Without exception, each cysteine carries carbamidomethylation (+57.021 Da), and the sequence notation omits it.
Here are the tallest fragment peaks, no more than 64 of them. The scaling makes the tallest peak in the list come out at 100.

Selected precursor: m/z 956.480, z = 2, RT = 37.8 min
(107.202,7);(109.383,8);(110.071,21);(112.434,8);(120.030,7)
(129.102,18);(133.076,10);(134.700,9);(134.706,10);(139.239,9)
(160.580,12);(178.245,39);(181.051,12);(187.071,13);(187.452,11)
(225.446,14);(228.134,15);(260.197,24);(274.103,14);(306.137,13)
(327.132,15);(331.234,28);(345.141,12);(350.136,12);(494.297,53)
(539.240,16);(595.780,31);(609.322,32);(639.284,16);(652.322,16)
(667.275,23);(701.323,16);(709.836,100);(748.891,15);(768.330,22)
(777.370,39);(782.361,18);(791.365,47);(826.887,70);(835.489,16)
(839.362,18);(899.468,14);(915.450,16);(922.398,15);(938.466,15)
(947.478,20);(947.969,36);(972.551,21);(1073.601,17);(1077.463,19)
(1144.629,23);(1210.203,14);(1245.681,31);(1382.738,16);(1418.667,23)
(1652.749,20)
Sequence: DASAANHTATHLLDYALK [secure, 99%]
Modifications: none; Calculated monoisotopic mass: 1910.9486 Da; Share of listed intensity explained: 76%; Cleavages seen: 15 of 17; Protein match: Alanine--tRNA ligase (alaS, A0AAD1BIR5); Species: Prevotella intermedia; Measured neutral mass: 1910.945 Da
Marked peaks: 110.071 = imm. H, 129.102 = y1-H2O, 187.071 = b2, 260.197 = y2, 274.103 = b3, 327.132 = b4-H2O, 331.234 = y3, 345.141 = b4, 350.136 = DYA internal, 494.297 = y4, 539.240 = b11(2+), 595.780 = b12(2+), 609.322 = y5, 639.284 = a7, 652.322 = b13(2+), 667.275 = b7, 701.323 = b14-NH3(2+), 709.836 = b14(2+), 748.891 = y13(2+), 768.330 = b8, 782.361 = b15-H2O(2+), 791.365 = b15(2+), 826.887 = b16(2+), 835.489 = y7, 839.362 = b9, 922.398 = b10-H2O, 947.478 = precursor-H2O(2+), 947.969 = precursor-NH3(2+), 972.551 = y8, 1073.601 = y9, 1077.463 = b11, 1144.629 = y10, 1245.681 = y11, 1382.738 = y12, 1418.667 = b14, 1652.749 = b16

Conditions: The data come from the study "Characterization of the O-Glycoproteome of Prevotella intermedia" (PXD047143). This sample is of Prevotella intermedia ATCC 25611 = DSM 20706 origin. Sample conditions: strain: ATCC 25611. Digestion: trypsin. Spectrometer: Orbitrap Fusion Lumos.